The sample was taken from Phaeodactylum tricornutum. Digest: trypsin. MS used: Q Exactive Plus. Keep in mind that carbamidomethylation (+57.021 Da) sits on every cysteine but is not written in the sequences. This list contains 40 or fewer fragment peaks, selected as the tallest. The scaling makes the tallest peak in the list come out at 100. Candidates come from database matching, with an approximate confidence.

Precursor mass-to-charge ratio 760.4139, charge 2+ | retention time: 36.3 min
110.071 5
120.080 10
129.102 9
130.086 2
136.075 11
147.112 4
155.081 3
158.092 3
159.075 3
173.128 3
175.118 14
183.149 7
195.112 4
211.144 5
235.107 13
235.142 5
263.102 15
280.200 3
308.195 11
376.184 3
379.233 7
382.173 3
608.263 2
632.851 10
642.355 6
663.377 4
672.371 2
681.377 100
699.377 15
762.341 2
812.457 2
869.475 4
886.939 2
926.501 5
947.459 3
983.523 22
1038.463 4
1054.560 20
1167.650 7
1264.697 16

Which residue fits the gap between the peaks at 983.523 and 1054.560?
The peaks are 71.037 apart, matching alanine (A) with residue mass 71.037.

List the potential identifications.
ASPPIAGGGIGPPTTAR - 0.99

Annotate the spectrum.
  175.118 y1+
  642.355 y6+
  699.377 y7+
  812.457 y8+
  869.475 y9+
  926.501 y10+
  983.523 y11+
  1054.560 y12+
  1167.650 y13+
  1264.697 y14+
  632.851 y14++
  681.377 y15++
  159.075 b2+
  158.092 y1-NH3+
  672.371 y15-H2O++
  155.081 GP internal
  183.149 PI-CO internal
  195.112 PP internal
  211.144 PI internal
  308.195 PPI internal
  379.233 PPIA internal

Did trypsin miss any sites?
No missed sites.

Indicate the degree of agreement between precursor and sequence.
theoretical_mz=760.4150; error=-1.4 ppm.